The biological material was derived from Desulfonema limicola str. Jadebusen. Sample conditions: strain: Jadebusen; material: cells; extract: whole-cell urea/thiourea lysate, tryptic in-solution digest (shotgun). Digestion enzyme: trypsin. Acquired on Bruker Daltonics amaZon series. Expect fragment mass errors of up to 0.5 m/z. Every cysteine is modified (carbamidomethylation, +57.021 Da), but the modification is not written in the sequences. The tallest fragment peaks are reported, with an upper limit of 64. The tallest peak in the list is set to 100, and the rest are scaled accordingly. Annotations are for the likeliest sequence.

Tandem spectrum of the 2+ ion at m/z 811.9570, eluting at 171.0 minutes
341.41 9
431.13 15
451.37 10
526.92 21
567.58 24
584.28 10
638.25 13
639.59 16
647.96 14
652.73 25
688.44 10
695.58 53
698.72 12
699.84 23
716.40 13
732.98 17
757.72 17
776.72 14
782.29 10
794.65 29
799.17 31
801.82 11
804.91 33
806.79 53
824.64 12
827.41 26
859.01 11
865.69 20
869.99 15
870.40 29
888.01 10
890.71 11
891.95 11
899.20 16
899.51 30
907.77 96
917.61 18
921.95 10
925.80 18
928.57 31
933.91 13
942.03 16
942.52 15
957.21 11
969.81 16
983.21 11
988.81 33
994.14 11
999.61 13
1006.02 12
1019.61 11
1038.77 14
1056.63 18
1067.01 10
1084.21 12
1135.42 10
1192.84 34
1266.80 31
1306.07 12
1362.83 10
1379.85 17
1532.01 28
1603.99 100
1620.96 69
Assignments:
m/z 567.58: y5
m/z 695.58: y6 +Q
m/z 794.65: y7 +V
m/z 907.77: y8 +L
m/z 1192.84: y11 +N(deam)GI
m/z 1306.07: y12 +I
m/z 716.40: b7
m/z 928.57: b9 +LV
m/z 1056.63: b10 +Q
m/z 1266.80: b12 +LP
m/z 1379.85: b13 +L
m/z 890.71: y8-NH3
m/z 1362.83: b13-NH3
Suggested sequence: DDSIN(deam)GILVQLPLPK
Certainty: 0.90
Chemical formula: C73H123N17O24; Calculated mass: 1621.8927 Da; Error: +4.2 ppm; Share of listed intensity explained: 28%; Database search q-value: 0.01; Order taken from the database: D1-S3, N5-I7, L11-P12, P14-K15